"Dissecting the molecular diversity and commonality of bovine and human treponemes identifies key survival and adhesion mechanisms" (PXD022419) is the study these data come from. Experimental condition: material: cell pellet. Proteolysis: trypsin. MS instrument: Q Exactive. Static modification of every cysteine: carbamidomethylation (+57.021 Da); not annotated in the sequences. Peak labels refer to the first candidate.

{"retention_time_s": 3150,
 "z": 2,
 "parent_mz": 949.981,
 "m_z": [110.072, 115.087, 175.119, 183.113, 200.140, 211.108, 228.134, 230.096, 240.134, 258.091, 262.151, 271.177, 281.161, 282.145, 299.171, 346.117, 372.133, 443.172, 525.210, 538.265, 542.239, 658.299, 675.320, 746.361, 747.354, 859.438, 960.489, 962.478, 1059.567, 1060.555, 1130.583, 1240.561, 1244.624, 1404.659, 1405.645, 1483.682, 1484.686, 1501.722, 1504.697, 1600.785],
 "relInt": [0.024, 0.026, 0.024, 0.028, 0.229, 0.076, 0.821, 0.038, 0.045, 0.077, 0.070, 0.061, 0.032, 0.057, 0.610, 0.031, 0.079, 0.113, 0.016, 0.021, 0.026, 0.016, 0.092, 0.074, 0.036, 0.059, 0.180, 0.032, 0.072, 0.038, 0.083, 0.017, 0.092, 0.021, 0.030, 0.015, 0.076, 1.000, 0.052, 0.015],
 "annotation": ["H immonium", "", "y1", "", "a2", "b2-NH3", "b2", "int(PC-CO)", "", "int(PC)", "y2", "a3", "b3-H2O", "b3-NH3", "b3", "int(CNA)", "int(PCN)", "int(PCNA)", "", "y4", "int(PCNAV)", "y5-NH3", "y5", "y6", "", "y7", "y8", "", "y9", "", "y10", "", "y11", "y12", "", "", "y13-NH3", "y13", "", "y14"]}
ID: NLAVPCNAVTLAHFESR - very strong
Formula: C82H131N25O25S; Monoisotopic mass: 1897.9469 Da; Explained intensity: 93%; Backbone bonds with an ion: 14 of 16; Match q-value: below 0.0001; Order not fixed by the main ion series: N1-L2, F14-E15